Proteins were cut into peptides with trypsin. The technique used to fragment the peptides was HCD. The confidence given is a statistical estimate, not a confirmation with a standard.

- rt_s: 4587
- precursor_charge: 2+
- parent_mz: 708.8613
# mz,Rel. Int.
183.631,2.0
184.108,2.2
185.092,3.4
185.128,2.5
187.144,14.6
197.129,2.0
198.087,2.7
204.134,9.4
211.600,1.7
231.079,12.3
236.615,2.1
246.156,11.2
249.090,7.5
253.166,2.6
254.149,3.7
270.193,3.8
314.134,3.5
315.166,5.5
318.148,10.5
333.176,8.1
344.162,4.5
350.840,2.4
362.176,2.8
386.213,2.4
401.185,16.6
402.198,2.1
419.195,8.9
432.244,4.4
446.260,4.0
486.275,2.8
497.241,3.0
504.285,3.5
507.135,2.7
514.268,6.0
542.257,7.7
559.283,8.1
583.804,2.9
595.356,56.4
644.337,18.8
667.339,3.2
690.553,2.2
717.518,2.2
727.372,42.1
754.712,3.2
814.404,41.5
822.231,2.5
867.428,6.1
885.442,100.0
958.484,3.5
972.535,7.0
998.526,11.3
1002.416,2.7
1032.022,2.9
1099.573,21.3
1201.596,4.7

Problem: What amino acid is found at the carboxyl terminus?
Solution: Arginine, written R.

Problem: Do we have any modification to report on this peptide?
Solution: Yes. Modification list: oxidation on M3.

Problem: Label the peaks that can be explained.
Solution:
m/z 885.442: y9
m/z 727.372: y7
m/z 814.404: y8
m/z 1099.573: y11
m/z 401.185: b4-H2O
m/z 231.079: M[+15.9949]T-H2O internal
m/z 998.526: y10
m/z 246.156: y2
m/z 318.148: b3
m/z 419.195: b4
m/z 559.283: y5
m/z 542.257: y5-NH3
m/z 249.090: M[+15.9949]T internal
m/z 867.428: y9-H2O
m/z 514.268: b5-H2O
m/z 344.162: LM[+15.9949]T-H2O internal
m/z 254.149: b3-CH4SO
m/z 314.134: PSE internal
m/z 185.092: SP internal
m/z 362.176: LM[+15.9949]T internal
m/z 185.128: IA internal

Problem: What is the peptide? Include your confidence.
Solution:
1. GLM[+15.9949]TIASPAPSEAR: 99%

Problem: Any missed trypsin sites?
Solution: The peptide contains none.

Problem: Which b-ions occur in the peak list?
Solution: b3 and b4.

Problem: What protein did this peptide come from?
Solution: Pyridoxal phosphate homeostasis protein (CT1814, Q8KBH3), residues 161 to 174.